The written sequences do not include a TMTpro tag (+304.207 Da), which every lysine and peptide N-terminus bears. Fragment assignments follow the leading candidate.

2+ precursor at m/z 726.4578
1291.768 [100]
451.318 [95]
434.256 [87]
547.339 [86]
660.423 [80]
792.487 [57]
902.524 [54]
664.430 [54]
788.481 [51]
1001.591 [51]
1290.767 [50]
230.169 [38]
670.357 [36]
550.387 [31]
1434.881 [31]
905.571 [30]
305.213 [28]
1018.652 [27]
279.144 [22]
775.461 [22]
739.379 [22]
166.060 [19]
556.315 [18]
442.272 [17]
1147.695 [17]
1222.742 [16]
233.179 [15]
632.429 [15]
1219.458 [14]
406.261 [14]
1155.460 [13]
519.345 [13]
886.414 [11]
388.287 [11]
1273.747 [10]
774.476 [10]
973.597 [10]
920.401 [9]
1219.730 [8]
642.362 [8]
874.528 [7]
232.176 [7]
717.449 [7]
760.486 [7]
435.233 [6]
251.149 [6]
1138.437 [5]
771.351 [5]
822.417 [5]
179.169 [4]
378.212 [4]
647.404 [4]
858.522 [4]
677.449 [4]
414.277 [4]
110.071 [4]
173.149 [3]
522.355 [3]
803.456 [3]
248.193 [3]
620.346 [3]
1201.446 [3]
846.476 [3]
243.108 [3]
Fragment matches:
451.32 → y(1)+
550.39 → y(2)+
664.43 → y(3)+
792.49 → y(4)+
905.57 → y(5)+
1018.65 → y(6)+
434.26 → b(1)+
547.34 → b(2)+
660.42 → b(3)+
788.48 → b(4)+
902.52 → b(5)+
1001.59 → b(6)+
647.40 → y(3)-NH3+
774.48 → y(4)-H2O+
775.46 → y(4)-NH3+
406.26 → a(1)+
519.35 → a(2)+
632.43 → a(3)+
760.49 → a(4)+
874.53 → a(5)+
973.60 → a(6)+
717.45 → precursor-H2O++
243.11 → internal QN
305.21 → whole tag
Putative peptide: ELIQNVK
Confidence: 99%
Modifications: only the fixed ones | Calculated monoisotopic mass: 1450.9005 Da | Backbone bonds with an ion: 6 of 6 | Taxon: Mus musculus | Precursor neutral mass: 1450.901 Da

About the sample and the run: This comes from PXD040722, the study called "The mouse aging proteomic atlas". Species sampled: Mus musculus. Conditions of this sample: strain: C57BL/6J; genotype: wild type; mixed in run: ages 6, 15, 24 and 30 months. Protease for the digest: trypsin. Instrument: Orbitrap Fusion Lumos.